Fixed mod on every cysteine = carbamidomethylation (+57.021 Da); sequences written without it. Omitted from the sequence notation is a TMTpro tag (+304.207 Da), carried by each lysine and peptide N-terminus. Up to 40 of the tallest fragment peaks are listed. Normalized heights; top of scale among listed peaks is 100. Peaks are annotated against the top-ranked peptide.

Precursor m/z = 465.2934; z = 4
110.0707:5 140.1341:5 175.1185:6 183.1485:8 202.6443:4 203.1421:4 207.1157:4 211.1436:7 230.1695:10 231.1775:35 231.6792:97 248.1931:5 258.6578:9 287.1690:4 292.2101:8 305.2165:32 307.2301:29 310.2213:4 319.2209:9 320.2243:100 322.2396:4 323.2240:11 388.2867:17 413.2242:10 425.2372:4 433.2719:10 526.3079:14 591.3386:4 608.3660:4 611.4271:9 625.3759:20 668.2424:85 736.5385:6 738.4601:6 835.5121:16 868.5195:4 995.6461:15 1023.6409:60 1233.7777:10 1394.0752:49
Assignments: 175.12 = y1 | 413.22 = y3 | 207.12 = y3²⁺ | 526.31 = y4 | 625.38 = y5 | 738.46 = y6 | 835.51 = y7 | 433.27 = b1 | 591.34 = b3 | 1023.64 = b4 | 1233.78 = b6 | 995.65 = a4 | 110.07 = imm H
Match: QTGKPLVIHTR 0.99
PTMs: only the fixed ones
Mass error: -0.0 ppm
Intensity explained: 24%
Bonds covered: 8 of 10
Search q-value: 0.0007
Neutral mass: 1857.144 Da
Stretches of unproven order: T2-G3, H9-T10

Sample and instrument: Proteolytic enzyme: trypsin. Measurements were performed with Orbitrap Exploris 480 as the instrument. Multiply charged fragments may be listed at their singly charged m/z, since the data were charge-deconvoluted.